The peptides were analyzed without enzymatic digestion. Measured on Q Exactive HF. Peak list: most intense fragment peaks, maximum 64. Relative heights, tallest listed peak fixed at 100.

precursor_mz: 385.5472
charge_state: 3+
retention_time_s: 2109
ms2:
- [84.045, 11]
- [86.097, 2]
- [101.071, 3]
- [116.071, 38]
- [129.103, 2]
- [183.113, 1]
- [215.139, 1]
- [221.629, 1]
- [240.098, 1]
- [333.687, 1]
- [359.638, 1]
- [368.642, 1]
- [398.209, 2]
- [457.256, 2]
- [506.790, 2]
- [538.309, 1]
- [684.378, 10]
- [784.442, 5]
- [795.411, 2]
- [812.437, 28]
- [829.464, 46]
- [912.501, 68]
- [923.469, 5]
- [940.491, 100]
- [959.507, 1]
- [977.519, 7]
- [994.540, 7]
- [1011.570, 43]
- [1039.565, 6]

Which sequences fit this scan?
RERLEQQVP (confidence 0.99)

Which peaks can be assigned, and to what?
84.045 E-H2O immonium, 86.097 L/I immonium, 101.071 Q immonium, 116.071 y1, 215.139 y2, 221.629 b3++, 333.687 b5-H2O++, 398.209 b6-NH3++, 538.309 b4-NH3, 684.378 b5, 784.442 a6, 795.411 b6-NH3, 812.437 b6, 912.501 a7, 923.469 b7-NH3, 940.491 b7, 1011.570 a8, 1039.565 b8

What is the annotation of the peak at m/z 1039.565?
m/z 1039.565 is assigned as b8, that is, the first 8 residues (RERLEQQV), charge 1+.

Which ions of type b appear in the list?
b3, b5, b6, b7 and b8.